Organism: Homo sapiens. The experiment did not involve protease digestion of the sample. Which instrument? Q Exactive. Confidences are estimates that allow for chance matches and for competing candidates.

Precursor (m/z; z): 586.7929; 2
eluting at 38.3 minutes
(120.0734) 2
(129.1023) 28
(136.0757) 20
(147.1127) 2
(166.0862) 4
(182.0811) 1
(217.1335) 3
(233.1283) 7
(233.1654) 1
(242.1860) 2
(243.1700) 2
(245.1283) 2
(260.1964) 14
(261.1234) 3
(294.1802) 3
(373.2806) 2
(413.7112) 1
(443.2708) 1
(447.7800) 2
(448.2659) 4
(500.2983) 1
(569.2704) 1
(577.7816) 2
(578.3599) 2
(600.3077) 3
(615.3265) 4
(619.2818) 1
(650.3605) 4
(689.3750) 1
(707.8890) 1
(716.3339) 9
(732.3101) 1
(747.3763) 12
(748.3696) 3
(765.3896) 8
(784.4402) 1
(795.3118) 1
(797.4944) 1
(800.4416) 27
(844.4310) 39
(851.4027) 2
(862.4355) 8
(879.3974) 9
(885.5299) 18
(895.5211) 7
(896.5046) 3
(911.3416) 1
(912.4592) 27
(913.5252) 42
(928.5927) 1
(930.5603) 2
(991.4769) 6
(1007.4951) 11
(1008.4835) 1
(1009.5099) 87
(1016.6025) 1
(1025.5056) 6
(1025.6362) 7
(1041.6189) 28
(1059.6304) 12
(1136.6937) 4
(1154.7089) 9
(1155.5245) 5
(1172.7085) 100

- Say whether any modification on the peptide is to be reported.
  No, none.

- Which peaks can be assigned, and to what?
  y_1 +F	166.09
y_2 +K	294.18
y_5 +RAE	650.36
y_6 +D	765.39
y_7 +F	912.46
y_8 +P	1009.51
b_2 +YP	261.12
b_7	879.40
b_8 +K	1007.50
y_6-H2O	747.38
y_6-NH3	748.37
a_2	233.13
a_7	851.40
p-H2O^2+	577.78
internal PFDRAE	716.33
Imm-Y	136.08

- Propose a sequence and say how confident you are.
  YPFDRAEKF, probability 99%
Probable co-eluting peptide: FPVRDGKIKL (2+), giving b_2 245.13, y_2 260.20, y_3 373.28, b_4 500.30, b_5 615.33, b_7 800.44, b_8 913.53, y_8 928.59, b_9 1041.62